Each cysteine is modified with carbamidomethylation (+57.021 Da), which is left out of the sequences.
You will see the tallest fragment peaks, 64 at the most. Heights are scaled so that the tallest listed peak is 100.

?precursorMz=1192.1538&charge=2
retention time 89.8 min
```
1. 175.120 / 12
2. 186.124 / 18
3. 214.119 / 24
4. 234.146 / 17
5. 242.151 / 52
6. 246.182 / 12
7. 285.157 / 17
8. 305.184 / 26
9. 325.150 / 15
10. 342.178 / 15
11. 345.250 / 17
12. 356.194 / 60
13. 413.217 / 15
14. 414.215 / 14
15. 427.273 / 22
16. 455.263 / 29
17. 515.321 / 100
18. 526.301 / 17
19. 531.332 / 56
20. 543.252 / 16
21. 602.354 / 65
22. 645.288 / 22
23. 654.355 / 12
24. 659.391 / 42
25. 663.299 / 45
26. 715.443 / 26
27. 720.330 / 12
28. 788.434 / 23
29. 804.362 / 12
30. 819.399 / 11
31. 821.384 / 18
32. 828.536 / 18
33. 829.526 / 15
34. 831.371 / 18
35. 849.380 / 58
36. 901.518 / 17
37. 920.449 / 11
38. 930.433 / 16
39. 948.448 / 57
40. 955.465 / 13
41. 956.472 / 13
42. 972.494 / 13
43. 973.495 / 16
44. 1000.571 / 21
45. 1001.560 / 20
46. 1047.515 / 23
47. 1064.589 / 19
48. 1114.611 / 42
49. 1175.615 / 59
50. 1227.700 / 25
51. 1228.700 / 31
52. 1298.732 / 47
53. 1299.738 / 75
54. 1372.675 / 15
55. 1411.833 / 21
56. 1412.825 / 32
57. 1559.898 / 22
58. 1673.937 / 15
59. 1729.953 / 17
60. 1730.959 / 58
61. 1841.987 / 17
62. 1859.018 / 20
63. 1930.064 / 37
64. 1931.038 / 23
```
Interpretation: LQNVAQGNFIALNGDILSPLASK
Probability correct: 99%
Modified residues: none
Elemental formula: C106H175N29O33
Error: +1.0 ppm
From protein: Uncharacterized protein ycf54 (ycf54, D1J778)
Residues the ladder does not order: L1-Q2, G7-F9, G14-I16, P19-L20, S22-K23
What each peak is:
  515.321 y5
  1299.738 y13 isotope
  602.354 y6
  356.194 b3
  242.151 b2
  1298.732 y13
  1114.611 y11
  1412.825 y14 isotope
  1228.700 y12 isotope
  455.263 b4
  715.443 y7
  305.184 y3
  1227.700 y12
  1411.833 y14
  1000.571 y10
  1729.953 y17
  285.157 int. NVA
  234.146 y2
  526.301 b5
  973.495 b9 isotope
  342.178 int. QNV
  413.217 int. QNVA
  956.472 b9-NH3 isotope
  972.494 b9
  955.465 b9-NH3
  654.355 b6

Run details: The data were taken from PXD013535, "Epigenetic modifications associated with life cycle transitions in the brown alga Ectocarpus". Sample source (organism): Ectocarpus siliculosus. Recorded for this sample: strain: Ec32; material: histones from isolated nuclei; extract: acid-extracted histones, SDS-PAGE gel band, protease digest. Protease for the digest: trypsin. Instrument: Q Exactive HF-X; fragmentation: HCD.